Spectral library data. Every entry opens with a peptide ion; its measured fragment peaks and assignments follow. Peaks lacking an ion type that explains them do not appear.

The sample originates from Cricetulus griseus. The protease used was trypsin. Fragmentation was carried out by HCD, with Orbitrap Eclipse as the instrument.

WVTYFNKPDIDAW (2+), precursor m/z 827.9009
258.160=1000[a2] 286.155=499[b2] 159.092=481[imm. W] 1370.646=462[y11 isotope]
205.097=459[y1] 1369.646=363[y11] 276.135=273[y2] 136.076=259[imm. Y]
387.204=224[b3] 716.325=223[y6] 1105.534=209[y9] 1268.596=171[y10]
326.171=144[int. PDI]
Est. probability: 0.99

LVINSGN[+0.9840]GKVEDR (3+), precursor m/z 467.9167
595.296=1000[y11(2+)] 185.165=947[a2] 538.754=780[y10(2+)] 481.732=417[y9(2+)]
962.455=361[y9] 213.160=351[b2] 703.375=250[y6] 518.258=229[y4]
644.830=204[y12(2+)] 530.242=196[y10-17(2+)] 1076.498=195[y10] 875.423=194[y8]
175.119=192[y1] 290.147=162[y2] 586.784=158[y11-17(2+)] 228.135=143[int. IN]
419.190=124[y3] 438.216=94[y8(2+)] 529.749=92[y10-18(2+)] 586.290=91[y11-18(2+)]
818.404=86[y7] 352.191=65[y6(2+)] 315.167=62[y5-17(2+)] 472.726=59[y9-18(2+)]
202.083=54[int. NS] 1059.474=48[y10-17] 200.140=44[int. IN-28]
Est. probability: 0.99